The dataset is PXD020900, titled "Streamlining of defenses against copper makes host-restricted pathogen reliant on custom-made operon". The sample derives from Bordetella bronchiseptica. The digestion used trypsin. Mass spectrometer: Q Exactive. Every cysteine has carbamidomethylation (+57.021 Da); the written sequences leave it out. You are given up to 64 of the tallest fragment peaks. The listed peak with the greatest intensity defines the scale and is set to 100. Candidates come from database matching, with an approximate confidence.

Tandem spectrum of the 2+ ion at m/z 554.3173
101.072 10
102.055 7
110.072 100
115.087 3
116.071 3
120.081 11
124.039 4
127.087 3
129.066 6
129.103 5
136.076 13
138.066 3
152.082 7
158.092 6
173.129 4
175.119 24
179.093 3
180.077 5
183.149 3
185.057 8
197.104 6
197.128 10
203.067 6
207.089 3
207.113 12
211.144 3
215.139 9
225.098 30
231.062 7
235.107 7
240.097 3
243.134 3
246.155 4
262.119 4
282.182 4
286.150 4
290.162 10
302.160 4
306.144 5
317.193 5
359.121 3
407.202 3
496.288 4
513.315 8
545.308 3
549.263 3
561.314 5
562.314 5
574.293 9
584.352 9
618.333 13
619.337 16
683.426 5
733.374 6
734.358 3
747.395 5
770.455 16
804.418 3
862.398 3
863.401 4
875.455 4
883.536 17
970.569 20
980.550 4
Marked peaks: y(1) +R 175.12 | y(5) 513.32 | y(6) +A 584.35 | y(7) +V 683.43 | y(8) +S 770.46 | y(9) +L 883.54 | y(10) +S 970.57 | b(2) +HS 225.10 | y(1)-NH3 158.09 | y(3)-NH3 286.15 | y(5)-NH3 496.29 | b(2)-H2O 207.09 | b(4)-H2O 407.20 | a(2) 197.10 | precursor-H2O^2+ 545.31 | int. AG-CO 101.07 | int. AG 129.07 | int. PI-CO 183.15 | int. PI 211.14 | int. API 282.18 | Imm-H 110.07
Interpretation: HSLSVAPIAGR (confidence 99%)
Modifications: none
Molecular formula: C48H82N16O14
Monoisotopic mass: 1106.6196 Da
Error: +0.4 ppm
Matched intensity: 53%
Backbone bonds with an ion: 7 of 10
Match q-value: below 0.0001
Source protein: TldD/PmbA family protein (L490_4180, A0ABR4RII5)
Location: 187-197
Neutral mass: 1106.620 Da
Another precursor seems to contribute: AYAALATSADR, 2+, precursor 555.28. Ions: b(2) 235.11 | b(3) 306.14 | y(5) 549.26 | y(8) 804.42 | y(9) 875.46